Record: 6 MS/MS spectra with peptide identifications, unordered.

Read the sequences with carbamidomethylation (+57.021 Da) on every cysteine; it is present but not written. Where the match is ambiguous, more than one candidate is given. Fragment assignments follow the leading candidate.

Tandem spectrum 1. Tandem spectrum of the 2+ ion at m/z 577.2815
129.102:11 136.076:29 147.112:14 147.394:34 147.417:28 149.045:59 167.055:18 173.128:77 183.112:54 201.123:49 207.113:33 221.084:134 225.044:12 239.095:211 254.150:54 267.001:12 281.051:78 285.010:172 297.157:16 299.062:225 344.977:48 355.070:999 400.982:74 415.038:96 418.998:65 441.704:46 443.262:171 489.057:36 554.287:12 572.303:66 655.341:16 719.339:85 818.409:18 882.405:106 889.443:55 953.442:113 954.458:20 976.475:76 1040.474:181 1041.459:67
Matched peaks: 129.10 y1-H2O; 136.08 immonium Y; 147.11 y1; 173.13 a2; 183.11 b2-H2O; 201.12 b2; 254.15 b3-H2O; 297.16 internal-PAQ; 441.70 y7²⁺; 443.26 y4; 554.29 y5-H2O; 572.30 y5; 655.34 y6-CH4SO; 719.34 y6; 818.41 y7-CH4SO; 882.41 y7; 889.44 y8-CH4SO; 953.44 y8; 976.48 y9-CH4SO; 1040.47 y9
Best candidate: ISAYM(ox)EPAQK [0.99]
Mods: oxidation on M5
Molecular formula: C50H80N12O17S
Stretches of unproven order: P7-Q9

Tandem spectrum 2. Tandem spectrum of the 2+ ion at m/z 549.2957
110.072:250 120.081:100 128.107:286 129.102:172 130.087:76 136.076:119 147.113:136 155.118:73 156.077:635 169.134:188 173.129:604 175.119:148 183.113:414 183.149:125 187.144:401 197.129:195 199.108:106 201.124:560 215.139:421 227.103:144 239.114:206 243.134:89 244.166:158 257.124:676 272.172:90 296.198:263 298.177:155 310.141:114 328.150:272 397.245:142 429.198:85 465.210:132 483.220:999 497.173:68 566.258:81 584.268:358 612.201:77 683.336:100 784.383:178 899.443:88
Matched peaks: 110.07 immonium H; 156.08 y1; 173.13 a2; 183.11 b2-H2O; 187.14 internal-TL-CO; 197.13 internal-TL-H2O; 199.11 internal-TP; 201.12 b2; 215.14 internal-TL; 227.10 internal-PE; 239.11 y2-H2O; 257.12 y2; 296.20 b3-H2O; 298.18 internal-VTP; 310.14 internal-TPE-H2O; 328.15 internal-TPE; 397.25 b4-H2O; 429.20 internal-TPET; 465.21 y4-H2O; 483.22 y4; 566.26 y5-H2O; 584.27 y5; 683.34 y6; 784.38 y7
Best candidate: VTLTVTPETH [0.99]
Mods: none
Molecular formula: C48H80N12O17
Stretches of unproven order: V1-T2, P7-E8

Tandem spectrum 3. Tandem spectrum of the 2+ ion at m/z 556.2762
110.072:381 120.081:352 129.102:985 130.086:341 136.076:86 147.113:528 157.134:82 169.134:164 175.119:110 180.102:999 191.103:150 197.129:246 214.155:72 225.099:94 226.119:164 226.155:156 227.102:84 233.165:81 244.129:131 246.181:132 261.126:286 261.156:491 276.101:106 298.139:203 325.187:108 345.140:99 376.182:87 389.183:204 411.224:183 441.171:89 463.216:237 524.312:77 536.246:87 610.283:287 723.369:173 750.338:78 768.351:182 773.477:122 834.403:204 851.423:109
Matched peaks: 120.08 immonium F; 129.10 y1-H2O; 130.09 y1-NH3; 147.11 y1; 197.13 b2-CH4SO; 244.13 y2-NH3; 261.13 b2; 261.16 y2; 325.19 b3-CH4SO; 376.18 y3; 389.18 b3; 463.22 y4; 610.28 y5; 723.37 y6; 834.40 y7-NH3; 851.42 y7
Best candidate: LM(ox)QLFSDNK [0.99]
Mods: oxidation on M2
Molecular formula: C48H78N12O16S
Stretches of unproven order: L1-M2

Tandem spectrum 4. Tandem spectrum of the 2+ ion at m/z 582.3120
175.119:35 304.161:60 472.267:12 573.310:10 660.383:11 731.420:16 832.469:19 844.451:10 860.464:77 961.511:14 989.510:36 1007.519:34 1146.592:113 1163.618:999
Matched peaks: 175.12 y1; 304.16 y2; 573.31 p-H2O²⁺; 660.38 b5; 731.42 b6; 832.47 a7; 844.45 y7; 860.46 b7; 961.51 a8; 989.51 b8; 1007.52 y8; 1163.62 p
Best candidate: RYNILAEER [0.99]
Mods: none
Molecular formula: C50H82N16O16
Stretches of unproven order: N3-L5

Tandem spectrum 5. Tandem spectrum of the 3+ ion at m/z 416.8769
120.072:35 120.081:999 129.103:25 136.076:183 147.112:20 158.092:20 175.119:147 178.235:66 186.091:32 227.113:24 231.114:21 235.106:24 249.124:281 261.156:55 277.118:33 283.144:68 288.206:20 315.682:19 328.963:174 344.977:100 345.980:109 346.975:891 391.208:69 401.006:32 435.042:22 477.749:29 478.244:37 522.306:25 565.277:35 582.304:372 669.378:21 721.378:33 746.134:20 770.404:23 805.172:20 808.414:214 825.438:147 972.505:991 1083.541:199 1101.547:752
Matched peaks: 120.08 immonium F; 136.08 immonium Y; 158.09 y1-NH3; 175.12 y1; 235.11 internal-FS; 249.12 a2; 277.12 b2; 283.14 y4-NH3²⁺; 391.21 internal-FSR; 477.75 y7-H2O²⁺; 478.24 y7-NH3²⁺; 565.28 y4-NH3; 582.30 y4; 721.38 y5-NH3; 808.41 y6-NH3; 825.44 y6; 972.51 y7; 1083.54 y8-H2O; 1101.55 y8
Best candidate: FEFSRPFYR [0.99]
Mods: none
Molecular formula: C61H81N15O14
Stretches of unproven order: S4-R5, P6-Y8

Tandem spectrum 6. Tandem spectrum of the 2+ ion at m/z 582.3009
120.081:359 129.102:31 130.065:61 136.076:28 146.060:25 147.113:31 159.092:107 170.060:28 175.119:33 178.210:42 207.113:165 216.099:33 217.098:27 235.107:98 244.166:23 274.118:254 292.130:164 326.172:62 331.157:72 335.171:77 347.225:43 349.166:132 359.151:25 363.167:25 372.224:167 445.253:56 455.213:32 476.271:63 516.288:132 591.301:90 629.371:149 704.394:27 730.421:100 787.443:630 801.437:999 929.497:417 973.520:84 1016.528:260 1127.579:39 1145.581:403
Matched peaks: 120.08 immonium F; 129.10 y1-H2O; 147.11 y1; 207.11 a2; 216.10 internal-SGA; 217.10 b2-H2O; 235.11 b2; 274.12 b3-H2O; 292.13 b3; 326.17 internal-PLD; 335.17 a4; 347.23 y3; 363.17 b4; 455.21 internal-PLDE; 476.27 y4; 591.30 y5; 801.44 y7; 929.50 y9; 1016.53 y10
Best candidate: FSGAPLDESLK [0.99]
Mods: none
Molecular formula: C52H82N12O18
Stretches of unproven order: P5-L6, S9-L10

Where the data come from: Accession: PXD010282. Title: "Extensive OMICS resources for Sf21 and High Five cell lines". The study's record names Spodoptera frugiperda and Trichoplusia ni. Proteins were proteolysed with trypsin. Where isotope peaks gave a fragment's charge, it was converted to its singly charged m/z.